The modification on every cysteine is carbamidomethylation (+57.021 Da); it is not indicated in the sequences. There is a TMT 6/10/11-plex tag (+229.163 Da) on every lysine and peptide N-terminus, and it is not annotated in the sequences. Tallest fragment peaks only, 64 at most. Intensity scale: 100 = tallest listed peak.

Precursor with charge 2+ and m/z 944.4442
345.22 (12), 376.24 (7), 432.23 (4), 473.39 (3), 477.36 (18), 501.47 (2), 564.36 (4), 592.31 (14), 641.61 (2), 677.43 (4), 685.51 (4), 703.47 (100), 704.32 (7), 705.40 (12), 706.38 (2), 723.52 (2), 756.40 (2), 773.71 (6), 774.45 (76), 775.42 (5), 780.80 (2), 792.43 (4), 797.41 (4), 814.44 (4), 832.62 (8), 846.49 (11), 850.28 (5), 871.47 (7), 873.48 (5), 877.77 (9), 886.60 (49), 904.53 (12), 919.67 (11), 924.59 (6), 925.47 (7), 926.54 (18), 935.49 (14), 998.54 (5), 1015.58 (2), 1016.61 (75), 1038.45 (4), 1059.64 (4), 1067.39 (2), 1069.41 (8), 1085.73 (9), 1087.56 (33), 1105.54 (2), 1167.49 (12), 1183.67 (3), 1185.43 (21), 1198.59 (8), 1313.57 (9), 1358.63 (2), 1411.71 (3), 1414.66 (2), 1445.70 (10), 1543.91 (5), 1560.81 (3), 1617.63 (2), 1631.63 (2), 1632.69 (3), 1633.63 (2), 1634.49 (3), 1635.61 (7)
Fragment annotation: 345.22 = b1, 376.24 = y1, 432.23 = b2, 477.36 = y2, 564.36 = a3, 592.31 = b3, 677.43 = a4, 685.51 = y4-H2O, 703.47 = y4, 704.32 = y4 isotope, 705.40 = b4, 706.38 = b4 isotope, 774.45 = b5-H3PO4, 775.42 = b5-H3PO4 isotope, 814.44 = y5-H2O, 832.62 = y5, 871.47 = b6-H3PO4, 919.67 = y6, 935.49 = prec-H2O^2+, 998.54 = y7-H2O, 1016.61 = y7, 1038.45 = b7-H2O, 1085.73 = y8-H3PO4, 1087.56 = b8-H3PO4, 1167.49 = b8-H2O, 1183.67 = y8, 1185.43 = b8, 1198.59 = y9-H3PO4, 1313.57 = b10-H3PO4, 1358.63 = y10-H3PO4, 1411.71 = b10, 1414.66 = b11-H3PO4, 1445.70 = y11-H3PO4
Top candidate: DSCIS[Phospho]PSEPETK (0.95)
Formula: C70[13C]8H129N16[15N]2O31PS
Calculated mass: 1886.8739 Da
Backbone bonds with an ion: 10 of 11
Protein match: E3 ubiquitin-protein ligase DTX3L (DTX3L, Q8TDB6)
Residues: 217-228
Measured neutral mass: 1886.874 Da
Residues whose order the peaks leave open: P9-E10

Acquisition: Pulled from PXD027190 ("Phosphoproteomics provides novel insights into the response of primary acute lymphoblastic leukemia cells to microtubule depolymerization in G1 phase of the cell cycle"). The sample was prepared from Homo sapiens. The sample: strain: ALL-5 primary acute lymphoblastic leukemia cells; material: cells (G1 phase, elutriated); health: acute lymphoblastic leukemia; medium: Iscove's Modified Dulbecco's Medium with supplements; extract: phosphopeptide enriched (TiO2 and Fe-NTA). Digestion enzyme: trypsin. Instrument for these spectra: Orbitrap Fusion Lumos. Fragment m/z values are accurate only to about 0.5.